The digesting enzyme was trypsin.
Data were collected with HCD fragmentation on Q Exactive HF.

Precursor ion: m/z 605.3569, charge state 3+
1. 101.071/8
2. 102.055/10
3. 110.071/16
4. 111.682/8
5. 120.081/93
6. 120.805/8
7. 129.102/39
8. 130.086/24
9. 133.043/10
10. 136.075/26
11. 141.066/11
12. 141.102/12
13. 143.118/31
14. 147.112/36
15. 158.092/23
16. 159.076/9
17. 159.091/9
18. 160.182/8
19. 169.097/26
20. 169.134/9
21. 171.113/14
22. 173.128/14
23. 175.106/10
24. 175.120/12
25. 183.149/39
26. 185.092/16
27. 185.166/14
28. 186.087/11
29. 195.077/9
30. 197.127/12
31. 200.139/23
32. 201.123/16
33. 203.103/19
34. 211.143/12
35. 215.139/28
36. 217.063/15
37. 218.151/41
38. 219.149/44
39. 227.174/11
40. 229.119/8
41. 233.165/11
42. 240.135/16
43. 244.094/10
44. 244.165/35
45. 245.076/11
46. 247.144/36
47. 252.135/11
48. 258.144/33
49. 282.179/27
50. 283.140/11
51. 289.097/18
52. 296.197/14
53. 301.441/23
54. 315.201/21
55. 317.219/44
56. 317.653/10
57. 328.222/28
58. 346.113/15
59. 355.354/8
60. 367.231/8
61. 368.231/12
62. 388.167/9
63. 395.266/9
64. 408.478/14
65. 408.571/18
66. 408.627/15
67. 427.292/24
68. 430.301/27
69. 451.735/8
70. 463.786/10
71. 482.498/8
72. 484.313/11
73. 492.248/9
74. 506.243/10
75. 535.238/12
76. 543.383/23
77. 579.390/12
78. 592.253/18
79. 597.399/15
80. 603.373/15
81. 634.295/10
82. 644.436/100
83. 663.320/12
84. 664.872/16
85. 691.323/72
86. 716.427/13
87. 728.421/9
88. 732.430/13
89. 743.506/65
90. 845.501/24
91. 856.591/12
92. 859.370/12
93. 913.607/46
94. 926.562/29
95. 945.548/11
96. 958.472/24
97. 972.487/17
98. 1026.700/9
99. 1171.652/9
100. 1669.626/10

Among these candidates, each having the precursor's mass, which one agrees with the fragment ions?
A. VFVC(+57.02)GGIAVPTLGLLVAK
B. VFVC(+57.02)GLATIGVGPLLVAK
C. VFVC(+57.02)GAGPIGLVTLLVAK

Option C: VFVC(+57.02)GAGPIGLVTLLVAK. The matched b and y ions number 7 for A, 7 for B and 15 for C.

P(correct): 0.99
Labelled peaks:
- y1, 147.112
- y2, 218.151
- y3, 317.219
- y4, 430.301
- y5, 543.383
- y6, 644.436
- y7, 743.506
- y8, 856.591
- y9, 913.607
- y10, 1026.700
- b2, 247.144
- b4, 506.243
- b6, 634.295
- b7, 691.323
- b10, 958.472
- y1-H2O, 129.102
- y1-NH3, 130.086
- y2-H2O, 200.139
- y2-NH3, 201.123
- a2, 219.149
- int(GAG), 186.087
- int(GAGP), 283.140
- int(C(+57.02)GA), 289.097
- int(TLL), 328.222
- int(VC(+57.02)GA), 388.167
- int(LVTL), 427.292
- imm F, 120.081
- imm C(cam), 133.043